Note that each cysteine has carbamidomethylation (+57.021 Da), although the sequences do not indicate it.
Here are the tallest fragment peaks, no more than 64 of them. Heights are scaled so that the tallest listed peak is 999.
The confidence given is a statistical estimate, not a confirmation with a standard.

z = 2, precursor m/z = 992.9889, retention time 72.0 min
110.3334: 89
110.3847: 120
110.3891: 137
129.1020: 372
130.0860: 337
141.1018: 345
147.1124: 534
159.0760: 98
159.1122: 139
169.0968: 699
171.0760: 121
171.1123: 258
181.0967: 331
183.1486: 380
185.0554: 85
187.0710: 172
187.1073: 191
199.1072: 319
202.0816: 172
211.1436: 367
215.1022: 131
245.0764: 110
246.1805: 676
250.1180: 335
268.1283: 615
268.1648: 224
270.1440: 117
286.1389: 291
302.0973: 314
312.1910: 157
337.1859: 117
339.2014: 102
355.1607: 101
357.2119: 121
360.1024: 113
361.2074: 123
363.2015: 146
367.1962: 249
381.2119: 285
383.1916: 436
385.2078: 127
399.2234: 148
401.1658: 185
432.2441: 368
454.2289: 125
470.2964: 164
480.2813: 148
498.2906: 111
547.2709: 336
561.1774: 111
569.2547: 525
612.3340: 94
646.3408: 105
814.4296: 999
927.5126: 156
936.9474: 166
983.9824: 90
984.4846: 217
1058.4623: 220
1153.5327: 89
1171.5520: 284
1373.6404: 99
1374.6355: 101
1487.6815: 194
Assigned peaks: 814.43 (y8); 169.10 (int. PA); 246.18 (y2); 268.13 (int. PTS-H2O); 147.11 (y1); 569.25 (int. PAVDAD); 383.19 (int. PAVD); 183.15 (a2); 129.10 (y1-H2O); 432.24 (y4); 211.14 (b2); 141.10 (int. PA-CO); 130.09 (y1-NH3); 547.27 (y5); 181.10 (int. PT-H2O); 199.11 (int. PT); 302.10 (int. DAD); 286.14 (int. PTS); 381.21 (b4-H2O); 1171.55 (b11); 171.11 (int. AV); 268.16 (int. PAV); 1058.46 (b10); 1487.68 (y14); 187.11 (int. SV); 401.17 (int. VDAD); 187.07 (int. DA); 202.08 (int. NS); 470.30 (a5); 312.19 (b3); 927.51 (y9); 480.28 (b5-H2O); 399.22 (b4); 159.11 (int. SV-CO); 215.10 (int. VD); 385.21 (int. PTSV); 454.23 (int. PAVDA); 361.21 (y3); 360.10 (int. DED); 498.29 (b5); 245.08 (int. DE); 646.34 (y6); 1374.64 (y13 M+1); 1373.64 (y13); 159.08 (int. DA-CO); 612.33 (b6); 983.98 (prec-H2O++); 1153.53 (b11-H2O)
Proposed peptides:
#1 LPTSVNSDEDIPAVDADVK - 99%
Modified residues: none | Calculated mass: 1983.9637 Da | Precursor mass error: -0.2 ppm | Share of listed intensity explained: 85% | Bonds covered: 13 of 18 | Neutral mass: 1983.963 Da

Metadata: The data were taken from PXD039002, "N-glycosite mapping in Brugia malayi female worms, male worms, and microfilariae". Biological source: Brugia malayi. Sample conditions: material: microfilariae; time: microfilariae; treatment: PNGase F deglycosylation in 18O water; extract: total tryptic peptides (no enrichment). Proteolytic enzyme: trypsin. Acquisition: HCD on Q Exactive.